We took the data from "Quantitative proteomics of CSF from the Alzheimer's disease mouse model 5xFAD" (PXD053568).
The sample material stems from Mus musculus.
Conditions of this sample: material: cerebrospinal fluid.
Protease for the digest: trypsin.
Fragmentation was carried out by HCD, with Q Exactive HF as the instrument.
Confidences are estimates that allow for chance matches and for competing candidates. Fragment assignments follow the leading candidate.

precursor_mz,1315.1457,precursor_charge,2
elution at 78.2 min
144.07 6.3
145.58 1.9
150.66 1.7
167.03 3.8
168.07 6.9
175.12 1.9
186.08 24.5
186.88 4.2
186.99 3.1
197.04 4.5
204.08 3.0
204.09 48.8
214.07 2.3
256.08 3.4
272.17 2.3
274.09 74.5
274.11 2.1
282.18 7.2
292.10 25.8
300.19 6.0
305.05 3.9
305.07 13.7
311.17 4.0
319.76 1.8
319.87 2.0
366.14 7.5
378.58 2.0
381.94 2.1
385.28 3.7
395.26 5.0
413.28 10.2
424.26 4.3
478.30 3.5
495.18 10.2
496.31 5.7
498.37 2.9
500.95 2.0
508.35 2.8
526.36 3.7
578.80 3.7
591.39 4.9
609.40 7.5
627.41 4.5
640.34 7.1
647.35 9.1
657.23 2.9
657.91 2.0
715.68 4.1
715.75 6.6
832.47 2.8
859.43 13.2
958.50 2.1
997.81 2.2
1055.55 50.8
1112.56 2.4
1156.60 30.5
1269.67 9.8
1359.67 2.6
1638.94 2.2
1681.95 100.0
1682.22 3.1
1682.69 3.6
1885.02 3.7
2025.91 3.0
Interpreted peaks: 175.12 -> y1 +R, 647.35 -> y6, 859.43 -> y8 +PD, 958.50 -> y9 +V, 1055.55 -> y10 +P, 1156.60 -> y11 +T, 578.80 -> y11++, 1269.67 -> y12 +I, 300.19 -> b3 +LSV, 413.28 -> b4 +L, 526.36 -> b5 +I, 627.41 -> b6 +T, 282.18 -> b3-H2O, 395.26 -> b4-H2O, 508.35 -> b5-H2O, 609.40 -> b6-H2O, 385.28 -> a4, 498.37 -> a5, 144.07 -> ox HexNAc fragment, 168.07 -> ox HexNAc-2H2O, 186.08 -> ox HexNAc-H2O, 204.09 -> ox HexNAc, 274.09 -> ox NeuAc-H2O, 292.10 -> ox NeuAc, 366.14 -> ox HexHexNAc, 657.23 -> ox HexHexNAcNeuAc, 1681.95 -> Y0, 1885.02 -> Y1
First choice: LSVLITPVPDTQAATR plus O-linked sugar of composition HexNAc1Hex1NeuAc2 (+947.323 Da), site not determined (90%)